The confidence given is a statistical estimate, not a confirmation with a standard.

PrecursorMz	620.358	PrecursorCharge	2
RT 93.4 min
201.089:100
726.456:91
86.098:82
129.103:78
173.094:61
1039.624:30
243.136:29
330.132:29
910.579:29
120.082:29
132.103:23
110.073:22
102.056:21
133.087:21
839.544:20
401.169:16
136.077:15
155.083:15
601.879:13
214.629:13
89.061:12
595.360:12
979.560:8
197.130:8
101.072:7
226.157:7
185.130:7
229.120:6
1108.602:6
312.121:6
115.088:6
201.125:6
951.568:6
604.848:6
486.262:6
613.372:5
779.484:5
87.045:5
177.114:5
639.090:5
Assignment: AEEALPRIVEL
Chance of being right: 99%
Also possible: none found
Modified residues: none | Elemental formula: C55H94N14O18 | Monoisotopic mass: 1238.6871 Da | Intensity explained: 68% | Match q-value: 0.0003 | Protein match: Glycerol-3-phosphate dehydrogenase, mitochondrial (GPD2, P43304) | Protein's organism: Homo sapiens | Neutral mass: 1238.701 Da
Ions assigned:
201.09  b2+
726.46  y6+
86.10  imm L/I
173.09  a2+
1039.62  y9+
243.14  y2-H2O+
330.13  b3+
910.58  y8+
132.10  y1+
102.06  imm E
839.54  y7+
401.17  b4+
595.36  int(PRIVE)
979.56  b9+
185.13  int(AL)
229.12  int(VE)
1108.60  b10+
312.12  b3-H2O+
201.13  int(VE-CO)
951.57  a9+

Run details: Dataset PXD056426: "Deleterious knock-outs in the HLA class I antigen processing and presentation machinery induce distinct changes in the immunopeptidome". Taxonomy: Homo sapiens. Sample details: strain: HAP1; material: cultured cells; extract: HLA class I immunopeptides (W6/32 immunoprecipitation). Proteolytic digestion was not part of the sample preparation. Mass spectrometer Q Exactive HF, fragmentation HCD.